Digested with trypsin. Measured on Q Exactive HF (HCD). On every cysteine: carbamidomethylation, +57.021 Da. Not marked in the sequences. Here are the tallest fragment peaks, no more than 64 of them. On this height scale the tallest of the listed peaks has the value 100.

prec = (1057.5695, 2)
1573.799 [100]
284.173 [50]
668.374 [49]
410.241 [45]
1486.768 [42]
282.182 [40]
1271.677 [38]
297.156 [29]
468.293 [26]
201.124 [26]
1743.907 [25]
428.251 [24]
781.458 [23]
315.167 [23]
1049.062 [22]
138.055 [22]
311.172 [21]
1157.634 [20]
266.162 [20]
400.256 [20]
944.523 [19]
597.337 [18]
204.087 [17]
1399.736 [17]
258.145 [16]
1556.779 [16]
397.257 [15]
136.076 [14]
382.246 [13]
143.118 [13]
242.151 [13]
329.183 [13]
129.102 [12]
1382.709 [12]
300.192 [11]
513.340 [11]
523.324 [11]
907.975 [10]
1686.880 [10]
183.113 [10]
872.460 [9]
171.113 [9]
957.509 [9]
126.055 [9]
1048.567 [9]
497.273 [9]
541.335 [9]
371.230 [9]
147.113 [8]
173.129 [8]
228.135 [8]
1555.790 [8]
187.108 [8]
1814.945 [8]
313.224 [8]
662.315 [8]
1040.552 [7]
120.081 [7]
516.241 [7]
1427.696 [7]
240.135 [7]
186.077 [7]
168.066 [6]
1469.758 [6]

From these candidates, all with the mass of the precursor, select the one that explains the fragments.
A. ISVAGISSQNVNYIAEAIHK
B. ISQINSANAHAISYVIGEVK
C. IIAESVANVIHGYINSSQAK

ISVAGISSQNVNYIAEAIHK, labeled A.

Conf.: 0.99
Peak labels: y14 (1573.799) | y2 (284.173) | y6 (668.374) | b5-H2O (410.241) | y13 (1486.768) | b3-H2O (282.182) | y11 (1271.677) | y4 (468.293) | b2 (201.124) | y16 (1743.907) | b5 (428.251) | y7 (781.458) | int. SVAG (315.167) | p-NH3++ (1049.062) | y10 (1157.634) | y2-H2O (266.162) | a5 (400.256) | y8 (944.523) | y5 (597.337) | y12 (1399.736) | int. SVA (258.145) | y14-NH3 (1556.779) | y3 (397.257) | imm. Y (136.076) | int. VA-CO (143.118) | int. AGI (242.151) | int. AGIS (329.183) | y1-H2O (129.102) | y12-NH3 (1382.709) | b3 (300.192) | a6 (513.340) | b6-H2O (523.324) | y17++ (907.975) | y15 (1686.880) | b2-H2O (183.113) | y16++ (872.460) | int. VA (171.113) | b10 (957.509) | p-H2O++ (1048.567) | b6 (541.335) | b4 (371.230) | y1 (147.113) | a2 (173.129) | int. VAG (228.135) | y14-H2O (1555.790) | int. SV (187.108) | y17 (1814.945) | y9-H2O (1040.552) | int. SVA-H2O (240.135)